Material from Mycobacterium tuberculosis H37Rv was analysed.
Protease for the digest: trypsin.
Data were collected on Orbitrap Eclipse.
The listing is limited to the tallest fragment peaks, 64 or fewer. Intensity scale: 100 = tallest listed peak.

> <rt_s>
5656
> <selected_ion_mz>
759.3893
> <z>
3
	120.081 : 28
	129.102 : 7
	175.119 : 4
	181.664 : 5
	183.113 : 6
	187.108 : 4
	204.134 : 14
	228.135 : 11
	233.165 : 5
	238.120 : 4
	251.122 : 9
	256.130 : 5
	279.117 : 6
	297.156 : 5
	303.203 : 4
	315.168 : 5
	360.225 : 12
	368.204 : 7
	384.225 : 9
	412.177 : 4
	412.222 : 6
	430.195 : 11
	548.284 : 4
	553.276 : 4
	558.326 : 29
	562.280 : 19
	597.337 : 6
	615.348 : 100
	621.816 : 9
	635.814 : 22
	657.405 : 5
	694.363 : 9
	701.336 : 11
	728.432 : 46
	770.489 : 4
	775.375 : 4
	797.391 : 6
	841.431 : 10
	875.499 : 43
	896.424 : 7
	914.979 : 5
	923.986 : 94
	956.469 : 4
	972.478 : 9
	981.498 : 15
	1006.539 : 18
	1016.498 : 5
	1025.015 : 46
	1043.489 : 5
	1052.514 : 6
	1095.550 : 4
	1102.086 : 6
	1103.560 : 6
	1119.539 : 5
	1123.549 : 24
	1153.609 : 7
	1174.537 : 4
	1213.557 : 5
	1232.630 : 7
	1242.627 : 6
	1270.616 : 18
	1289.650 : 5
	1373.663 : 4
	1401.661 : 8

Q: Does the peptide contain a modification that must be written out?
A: No, none.

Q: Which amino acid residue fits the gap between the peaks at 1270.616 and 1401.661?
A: A difference of 131.045 is observed; it matches methionine (M), residue mass 131.040.

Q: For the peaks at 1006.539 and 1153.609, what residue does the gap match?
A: A residue mass of 147.068, that of phenylalanine (F), matches the observed gap of 147.070.

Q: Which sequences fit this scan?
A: AGVSDPNRPTGAFMFLGPTGVGK (near certain, 99%)

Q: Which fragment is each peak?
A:
* 204.134 = y2+ +GK
* 303.203 = y3+ +V
* 360.225 = y4+ +G
* 558.326 = y6+ +PT
* 615.348 = y7+ +G
* 728.432 = y8+ +L
* 875.499 = y9+ +F
* 1006.539 = y10+ +M
* 1153.609 = y11+ +F
* 923.986 = y18++
* 981.498 = y19++ +D
* 1025.015 = y20++ +S
* 228.135 = b3+ +AGV
* 315.168 = b4+ +S
* 430.195 = b5+ +D
* 797.391 = b8+ +PNR
* 1052.514 = b11+ +PTG
* 1123.549 = b12+ +A
* 562.280 = b12++
* 1270.616 = b13+ +F
* 635.814 = b13++
* 1401.661 = b14+ +M
* 701.336 = b14++
* 129.102 = y1-H2O+
* 187.108 = y2-NH3+
* 597.337 = y7-H2O+
* 914.979 = y18-H2O++
* 1016.498 = y20-NH3++
* 297.156 = b4-H2O+
* 553.276 = b12-H2O++
* 1095.550 = a12+
* 1242.627 = a13+
* 1373.663 = a14+
* 238.120 = internal-PTG-H2O
* 251.122 = internal-FM-CO
* 256.130 = internal-PTG
* 279.117 = internal-FM
* 368.204 = internal-PNR
* 412.222 = internal-PTGVG
* 120.081 = imm(F)

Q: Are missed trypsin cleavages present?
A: No site was missed.

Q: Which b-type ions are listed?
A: b3, b4, b5, b8, b11, b12, b13 and b14.

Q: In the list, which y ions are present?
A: y2, y3, y4, y6, y7, y8, y9, y10, y11, y18, y19 and y20.